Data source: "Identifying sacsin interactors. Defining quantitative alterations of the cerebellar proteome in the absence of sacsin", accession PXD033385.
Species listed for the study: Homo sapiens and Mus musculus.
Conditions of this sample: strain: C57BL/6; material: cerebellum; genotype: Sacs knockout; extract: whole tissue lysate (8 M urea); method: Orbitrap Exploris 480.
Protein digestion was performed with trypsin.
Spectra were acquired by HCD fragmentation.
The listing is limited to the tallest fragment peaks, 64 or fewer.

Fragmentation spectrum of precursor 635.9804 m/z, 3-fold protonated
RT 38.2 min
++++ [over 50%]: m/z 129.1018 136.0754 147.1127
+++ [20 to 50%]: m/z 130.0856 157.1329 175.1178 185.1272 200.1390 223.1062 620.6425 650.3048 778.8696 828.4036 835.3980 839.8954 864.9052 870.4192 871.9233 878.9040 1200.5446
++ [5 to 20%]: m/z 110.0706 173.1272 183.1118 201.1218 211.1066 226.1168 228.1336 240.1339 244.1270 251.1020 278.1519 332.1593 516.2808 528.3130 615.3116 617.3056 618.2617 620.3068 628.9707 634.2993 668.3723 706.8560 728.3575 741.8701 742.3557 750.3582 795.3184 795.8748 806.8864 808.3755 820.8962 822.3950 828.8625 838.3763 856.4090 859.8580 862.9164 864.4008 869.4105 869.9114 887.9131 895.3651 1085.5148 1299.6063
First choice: YSVGSLVDSQSDYRTTK
Reliability: 0.90
Modifications: none | Precursor mass error: +4.1 ppm | Intensity explained: 51% | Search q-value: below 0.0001 | Measured neutral mass: 1904.919 Da | Stretches of unproven order: S9-Q10, S11-D12, Y13-T16
Labelled peaks: y1-H2O = 129.1018, y1-NH3 = 130.0856, Imm-Y = 136.0754, y1 = 147.1127, internal SL-CO = 173.1272, internal SL-H2O = 183.1118, internal SL = 201.1218, a2 = 223.1062, internal SVG-H2O = 226.1168, internal SVG = 244.1270, b2 = 251.1020, b3-H2O = 332.1593, y11^2 = 650.3048, y5 = 668.3723, y12^2 = 706.8560, y13-NH3^2 = 741.8701, y13^2 = 750.3582, y14^2 = 778.8696, b15-H2O^2 = 820.8962, y15^2 = 828.4036, y16-H2O^2 = 862.9164, y7 = 870.4192, y16^2 = 871.9233, y9 = 1085.5148, y10 = 1200.5446, y11 = 1299.6063